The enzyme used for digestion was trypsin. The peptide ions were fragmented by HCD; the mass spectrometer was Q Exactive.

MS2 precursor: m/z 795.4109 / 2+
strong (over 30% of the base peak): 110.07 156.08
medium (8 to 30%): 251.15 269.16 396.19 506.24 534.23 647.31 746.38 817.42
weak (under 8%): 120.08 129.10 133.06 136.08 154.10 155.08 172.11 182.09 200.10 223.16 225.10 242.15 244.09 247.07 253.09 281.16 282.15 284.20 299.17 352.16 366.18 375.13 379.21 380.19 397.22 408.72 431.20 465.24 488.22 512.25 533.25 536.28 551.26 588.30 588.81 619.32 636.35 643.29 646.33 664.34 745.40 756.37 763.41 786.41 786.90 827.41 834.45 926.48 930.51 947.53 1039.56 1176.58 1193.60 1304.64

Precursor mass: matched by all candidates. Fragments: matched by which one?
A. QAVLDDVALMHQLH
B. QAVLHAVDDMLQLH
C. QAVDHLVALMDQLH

C. Count of matched b and y ions: 7 for A, 9 for B and 19 for C.

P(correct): 0.99
Identified fragments: 156.08 is y1 +H, 269.16 is y2 +L, 397.22 is y3 +Q, 512.25 is y4 +D, 643.29 is y5 +M, 756.37 is y6 +L, 827.41 is y7 +A, 926.48 is y8 +V, 1039.56 is y9 +L, 588.81 is y10(2+) +H, 646.33 is y11(2+) +D, 200.10 is b2 +QA, 299.17 is b3 +V, 551.26 is b5 +DH, 664.34 is b6 +L, 763.41 is b7 +V, 834.45 is b8 +A, 947.53 is b9 +L, 1193.60 is b11 +MD, 251.15 is y2-H2O, 379.21 is y3-H2O, 380.19 is y3-NH3, 182.09 is b2-H2O, 281.16 is b3-H2O, 282.15 is b3-NH3, 396.19 is b4-H2O, 533.25 is b5-H2O, 534.23 is b5-NH3, 647.31 is b6-NH3, 745.40 is b7-H2O, 746.38 is b7-NH3, 817.42 is b8-NH3, 408.72 is b8-H2O(2+), 930.51 is b9-NH3, 1176.58 is b11-NH3, 588.30 is b11-H2O(2+), 1304.64 is b12-NH3, 172.11 is a2, 636.35 is a6, 786.41 is precursor-H2O(2+), 786.90 is precursor-NH3(2+), 225.10 is internal DH-CO, 242.15 is internal QL, 244.09 is internal DQ, 247.07 is internal MD, 253.09 is internal DH, 284.20 is internal LVA, 352.16 is internal VDH, 366.18 is internal DHL, 375.13 is internal MDQ, 431.20 is internal ALMD, 488.22 is internal LMDQ, 110.07 is imm. H